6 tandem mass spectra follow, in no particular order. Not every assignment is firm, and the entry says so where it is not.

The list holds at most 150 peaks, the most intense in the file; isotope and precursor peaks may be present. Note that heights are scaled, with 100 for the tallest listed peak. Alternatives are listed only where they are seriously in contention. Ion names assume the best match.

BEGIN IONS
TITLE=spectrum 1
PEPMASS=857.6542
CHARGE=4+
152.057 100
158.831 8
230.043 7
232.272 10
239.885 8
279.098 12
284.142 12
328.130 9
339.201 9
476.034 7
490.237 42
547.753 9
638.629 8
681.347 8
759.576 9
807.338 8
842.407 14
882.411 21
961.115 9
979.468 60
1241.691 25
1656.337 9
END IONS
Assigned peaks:
ion	m/z
y9	979.468
y9^2	490.237
y8	882.411
b2	279.098
y10^2	547.753
y5	681.347
Candidate: YDTPGC(cam)PTLPHHLIALC(cam)DISADPGGSVEFMR with an M+1 precursor, 60%

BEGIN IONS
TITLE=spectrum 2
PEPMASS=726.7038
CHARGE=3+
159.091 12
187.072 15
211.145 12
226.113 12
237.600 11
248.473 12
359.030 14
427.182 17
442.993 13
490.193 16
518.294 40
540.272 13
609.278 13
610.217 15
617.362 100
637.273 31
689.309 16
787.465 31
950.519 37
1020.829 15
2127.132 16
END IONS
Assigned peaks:
ion	m/z
y6	617.362
y5	518.294
y9	950.519
y8	787.465
internal PAEE	427.182
b6	689.309
b2	187.072
internal PL	211.145
Candidate: ADEPLYPAEEIYGIVGSNLK, 90%
Formula: C99H152N22O33 | Matched intensity: 58% | Cleavage: one end was not made by the enzyme

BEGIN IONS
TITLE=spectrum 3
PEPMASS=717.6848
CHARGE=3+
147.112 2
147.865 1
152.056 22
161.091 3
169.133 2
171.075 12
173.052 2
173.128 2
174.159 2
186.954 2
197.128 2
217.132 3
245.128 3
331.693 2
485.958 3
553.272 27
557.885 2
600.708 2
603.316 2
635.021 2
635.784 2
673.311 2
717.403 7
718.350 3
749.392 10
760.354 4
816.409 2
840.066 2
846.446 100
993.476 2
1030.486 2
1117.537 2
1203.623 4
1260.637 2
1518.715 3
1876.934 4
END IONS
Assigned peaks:
ion	m/z
y7	846.446
y4	553.272
b2-H2O	171.075
y6	749.392
y10	1203.623
internal PF-CO	217.132
y13	1518.715
internal PF	245.128
a2	161.091
y11	1260.637
y14^2	816.409
y1	147.112
internal PV-CO	169.133
internal PV	197.128
Candidate: TSSPFIEEGPPYPPVPDH(cam)K, 35%

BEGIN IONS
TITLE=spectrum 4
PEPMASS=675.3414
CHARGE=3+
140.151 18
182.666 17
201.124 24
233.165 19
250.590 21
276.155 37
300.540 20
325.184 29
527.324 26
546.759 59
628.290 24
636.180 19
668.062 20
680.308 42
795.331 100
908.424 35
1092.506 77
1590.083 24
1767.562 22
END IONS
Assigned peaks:
ion	m/z
y7	795.331
y10	1092.506
y10^2	546.759
y6	680.308
y2	276.155
y8	908.424
b4-H2O	325.184
b6	527.324
internal SL	201.124
y11^2	628.290
Candidate: AASLALLEYPSLN(deam)STTDEK, 90%
Formula: C88H142N20O34 | Matched intensity: 71%

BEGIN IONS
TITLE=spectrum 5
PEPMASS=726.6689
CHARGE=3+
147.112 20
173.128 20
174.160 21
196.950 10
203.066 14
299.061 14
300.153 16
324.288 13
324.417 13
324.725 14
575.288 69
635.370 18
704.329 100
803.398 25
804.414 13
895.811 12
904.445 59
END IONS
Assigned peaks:
ion	m/z
y6	704.329
y5	575.288
y8	904.445
y7	803.398
b2	203.066
Candidate: SDIN(deam)GGWSVEEVTVEGNQTR, 90%
Formula: C90H140N26O37 | Matched intensity: 59%

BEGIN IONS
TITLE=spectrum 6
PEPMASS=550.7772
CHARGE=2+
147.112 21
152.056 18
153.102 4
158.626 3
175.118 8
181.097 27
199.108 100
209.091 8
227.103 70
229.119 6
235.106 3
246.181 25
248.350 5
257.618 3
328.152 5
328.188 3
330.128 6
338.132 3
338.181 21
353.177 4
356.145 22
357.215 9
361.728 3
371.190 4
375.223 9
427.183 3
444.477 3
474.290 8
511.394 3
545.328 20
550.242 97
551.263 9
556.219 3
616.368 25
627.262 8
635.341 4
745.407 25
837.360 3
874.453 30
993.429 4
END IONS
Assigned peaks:
ion	m/z
a2	199.108
b2	227.103
y8	874.453
y6	616.368
y2	246.181
y7	745.407
b3	356.145
y1	147.112
y5	545.328
y3	375.223
y3-H2O	357.215
y4	474.290
b6	627.262
b2-H2O	209.091
internal AEE	330.128
internal VE	229.119
a3	328.152
internal EAAV	371.190
b5	556.219
b8-H2O	837.360
internal VEV	328.188
b3-H2O	338.132
Candidate: (+26)-EAEEAAVEVK, 85%
Matched intensity: 65%

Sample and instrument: Sampled organism(s): Caenorhabditis elegans. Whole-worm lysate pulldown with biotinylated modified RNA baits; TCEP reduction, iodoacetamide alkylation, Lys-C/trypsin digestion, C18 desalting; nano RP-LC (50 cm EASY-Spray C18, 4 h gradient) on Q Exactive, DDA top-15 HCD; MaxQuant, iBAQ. Enzymatic digestion was performed using trypsin. Recorded on Q Exactive. The peak lists were processed by MaxQuant, which moves fragments of known charge to their 1+ m/z.